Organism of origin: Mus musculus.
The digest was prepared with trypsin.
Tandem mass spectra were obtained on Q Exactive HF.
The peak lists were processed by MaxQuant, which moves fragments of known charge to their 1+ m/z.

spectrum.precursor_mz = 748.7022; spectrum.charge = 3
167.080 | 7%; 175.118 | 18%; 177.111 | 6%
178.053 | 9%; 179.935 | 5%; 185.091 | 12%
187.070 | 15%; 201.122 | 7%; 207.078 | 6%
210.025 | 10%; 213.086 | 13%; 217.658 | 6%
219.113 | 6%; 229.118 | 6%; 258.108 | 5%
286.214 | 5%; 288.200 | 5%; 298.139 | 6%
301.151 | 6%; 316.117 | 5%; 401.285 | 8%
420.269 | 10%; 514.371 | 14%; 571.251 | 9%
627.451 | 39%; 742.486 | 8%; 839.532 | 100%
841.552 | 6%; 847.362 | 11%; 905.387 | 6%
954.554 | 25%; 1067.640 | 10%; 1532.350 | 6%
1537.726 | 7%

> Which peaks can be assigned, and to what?
175.118 -> y1 | 288.200 -> y2 | 401.285 -> y3 | 514.371 -> y4 | 627.451 -> y5 | 742.486 -> y6 | 839.532 -> y7 | 420.269 -> y7 2+ | 954.554 -> y8 | 1067.640 -> y9 | 187.070 -> b2 | 258.108 -> b3 | 185.091 -> DP-CO internal | 201.122 -> DL-CO internal | 213.086 -> DP internal | 229.118 -> DL internal

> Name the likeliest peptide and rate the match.
1. GEAAEDLC(+57.02)EMALDPDLLLLR (prob. 99%)

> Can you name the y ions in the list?
y1, y2, y3, y4, y5, y6, y7, y8 and y9.

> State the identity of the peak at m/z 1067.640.
m/z 1067.640 is due to y9, that is, the last 9 residues (LDPDLLLLR), charge 1+.

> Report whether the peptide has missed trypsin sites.
None present.